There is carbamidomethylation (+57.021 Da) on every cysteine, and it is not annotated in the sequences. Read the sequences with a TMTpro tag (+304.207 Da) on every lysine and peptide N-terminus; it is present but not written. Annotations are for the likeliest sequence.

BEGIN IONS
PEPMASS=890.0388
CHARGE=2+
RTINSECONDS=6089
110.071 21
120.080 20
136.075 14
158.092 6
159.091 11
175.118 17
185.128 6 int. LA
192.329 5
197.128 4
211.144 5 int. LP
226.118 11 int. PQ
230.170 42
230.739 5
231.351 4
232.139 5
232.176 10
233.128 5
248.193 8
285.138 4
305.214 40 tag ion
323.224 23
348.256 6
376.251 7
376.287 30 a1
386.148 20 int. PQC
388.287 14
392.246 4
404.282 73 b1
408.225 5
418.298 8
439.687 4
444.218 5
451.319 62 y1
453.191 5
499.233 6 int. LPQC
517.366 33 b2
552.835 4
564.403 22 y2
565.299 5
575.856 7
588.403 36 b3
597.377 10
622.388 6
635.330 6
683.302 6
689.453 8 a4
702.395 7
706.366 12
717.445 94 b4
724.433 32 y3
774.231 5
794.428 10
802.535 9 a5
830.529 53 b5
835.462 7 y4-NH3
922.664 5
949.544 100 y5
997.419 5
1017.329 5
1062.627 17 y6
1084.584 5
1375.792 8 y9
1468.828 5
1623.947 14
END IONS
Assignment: VLAELPQCLK
Probability correct: 99%
Not ruled out: -
Chemical formula: C68[13C]14H141N15[15N]4O21S; Monoisotopic mass: 1778.0621 Da; Matched intensity: 64%; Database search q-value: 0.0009

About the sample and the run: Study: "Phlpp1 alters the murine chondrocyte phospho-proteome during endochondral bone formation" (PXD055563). Sample: Mus musculus. The sample: material: chondrocytes; extract: total protein (unenriched); fraction: 02. Digestion protease: trypsin. Mass spectrometer: Orbitrap Fusion Lumos.